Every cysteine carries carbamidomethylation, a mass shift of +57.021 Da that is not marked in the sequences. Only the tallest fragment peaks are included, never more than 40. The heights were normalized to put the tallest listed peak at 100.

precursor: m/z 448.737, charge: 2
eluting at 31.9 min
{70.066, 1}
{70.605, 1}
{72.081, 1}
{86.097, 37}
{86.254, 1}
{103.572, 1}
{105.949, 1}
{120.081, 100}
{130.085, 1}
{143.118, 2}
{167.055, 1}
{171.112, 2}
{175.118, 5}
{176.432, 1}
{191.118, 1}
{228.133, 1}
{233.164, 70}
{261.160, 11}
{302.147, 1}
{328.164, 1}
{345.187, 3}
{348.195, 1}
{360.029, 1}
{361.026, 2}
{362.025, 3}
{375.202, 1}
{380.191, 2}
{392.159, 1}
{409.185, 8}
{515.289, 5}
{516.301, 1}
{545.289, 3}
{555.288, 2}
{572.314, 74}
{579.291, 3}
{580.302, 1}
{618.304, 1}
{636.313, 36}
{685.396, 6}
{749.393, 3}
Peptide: FLGGISM[Oxidation]R 99%
Formula: C39H65N11O11S
Explained intensity: 92%
Backbone bonds with an ion: 6 of 7
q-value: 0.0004
Taxon: Aspergillus brasiliensis
Identified fragments: imm. F (120.081), y6-CH4SO (572.314), a2 (233.164), imm. L/I (86.097), y6 (636.313), b2 (261.160), y3 (409.185), y7-CH4SO (685.396), y1 (175.118), y5-CH4SO (515.289), y3-CH4SO (345.187), y5 (579.291), y7 (749.393), internal LG-CO (143.118), internal LG (171.112), internal LGG (228.133), b4 (375.202), y6-H2O (618.304), y3-NH3 (392.159)

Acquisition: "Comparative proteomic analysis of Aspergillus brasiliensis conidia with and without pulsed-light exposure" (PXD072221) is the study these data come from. Sample from Aspergillus brasiliensis CBS 101740. Sample details: strain: CBS 101740; material: conidia; treatment: pulsed light; dose: 1.24 J/cm2. Enzyme: trypsin. The spectra were recorded on Q Exactive HF.